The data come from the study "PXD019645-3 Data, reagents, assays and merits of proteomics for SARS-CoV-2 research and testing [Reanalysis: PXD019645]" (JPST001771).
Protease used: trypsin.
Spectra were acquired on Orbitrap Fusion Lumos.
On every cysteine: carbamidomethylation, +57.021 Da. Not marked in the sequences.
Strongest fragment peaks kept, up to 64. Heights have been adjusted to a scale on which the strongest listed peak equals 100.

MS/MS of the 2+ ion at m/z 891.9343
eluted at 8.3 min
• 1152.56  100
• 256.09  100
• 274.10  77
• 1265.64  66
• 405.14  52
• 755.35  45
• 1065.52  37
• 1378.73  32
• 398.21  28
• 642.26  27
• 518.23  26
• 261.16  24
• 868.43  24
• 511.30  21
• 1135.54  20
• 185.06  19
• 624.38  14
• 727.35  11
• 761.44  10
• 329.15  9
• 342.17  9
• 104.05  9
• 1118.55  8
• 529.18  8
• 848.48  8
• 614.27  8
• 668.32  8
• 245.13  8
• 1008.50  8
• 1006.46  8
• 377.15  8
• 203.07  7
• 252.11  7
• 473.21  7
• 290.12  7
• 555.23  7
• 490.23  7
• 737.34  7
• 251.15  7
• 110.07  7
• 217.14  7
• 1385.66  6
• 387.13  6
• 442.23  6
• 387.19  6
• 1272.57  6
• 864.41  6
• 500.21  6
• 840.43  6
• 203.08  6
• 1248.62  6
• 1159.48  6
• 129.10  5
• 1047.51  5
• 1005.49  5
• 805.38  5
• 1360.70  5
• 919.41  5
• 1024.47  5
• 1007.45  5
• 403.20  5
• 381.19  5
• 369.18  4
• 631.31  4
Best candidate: DSAMLLSGCSHLLHNK (99%)
Chemical formula: C74H123N23O24S2
Theoretical neutral mass: 1781.8553 Da
Matched intensity: 76%
Stretches of unproven order: D1-S2, N15-K16
Assignments:
y2 261.16
y3 398.21
y4 511.30
y5 624.38
y6 761.44
y7 848.48
y8 1008.50
y9 1065.52
y10 1152.56
y11 1265.64
y12 1378.73
b2 203.07
b3 274.10
b4 405.14
b5 518.23
b6 631.31
b11 1159.48
b12 1272.57
b13 1385.66
y1-H2O 129.10
y3-NH3 381.19
y9-H2O 1047.51
y10-NH3 1135.54
y11-NH3 1248.62
b2-H2O 185.06
b3-H2O 256.09
b4-H2O 387.13
a4 377.15
a5 490.23
internal AM 203.08
internal ML-CO 217.14
internal ML 245.13
internal HL 251.15
internal HN 252.11
internal SAM 290.12
internal SAML 403.20
imm(M) 104.05
imm(H) 110.07